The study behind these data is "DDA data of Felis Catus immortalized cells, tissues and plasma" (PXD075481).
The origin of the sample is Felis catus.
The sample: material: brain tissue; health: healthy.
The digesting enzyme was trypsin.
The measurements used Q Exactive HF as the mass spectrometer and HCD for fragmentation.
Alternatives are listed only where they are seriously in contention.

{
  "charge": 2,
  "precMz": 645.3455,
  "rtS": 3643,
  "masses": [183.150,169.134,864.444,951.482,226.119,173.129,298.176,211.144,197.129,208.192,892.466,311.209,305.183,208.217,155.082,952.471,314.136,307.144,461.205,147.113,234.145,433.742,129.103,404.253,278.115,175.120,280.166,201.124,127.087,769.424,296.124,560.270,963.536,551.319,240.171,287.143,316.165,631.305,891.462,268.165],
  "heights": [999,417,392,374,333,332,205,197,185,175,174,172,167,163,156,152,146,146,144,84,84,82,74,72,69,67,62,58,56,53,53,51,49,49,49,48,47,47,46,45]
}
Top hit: AGPISPSEFVASK
ID confidence: 99%
Precursor mass error: +7.8 ppm
Explained intensity: 37%
Bond coverage: 8 of 12
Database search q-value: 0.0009
Protein's organism: Felis catus
Marked peaks: {"y1-H2O": 129.103, "y1": 147.113, "b3": 226.119, "y2": 234.145, "internal GPI": 268.165, "internal PIS-H2O": 280.166, "internal PSE-H2O": 296.124, "internal PIS": 298.176, "y3": 305.183, "internal PSE": 314.136, "y4": 404.253, "internal PSEF": 461.205, "y5": 551.319, "internal PSEFV": 560.270, "y8": 864.444, "y9": 951.482}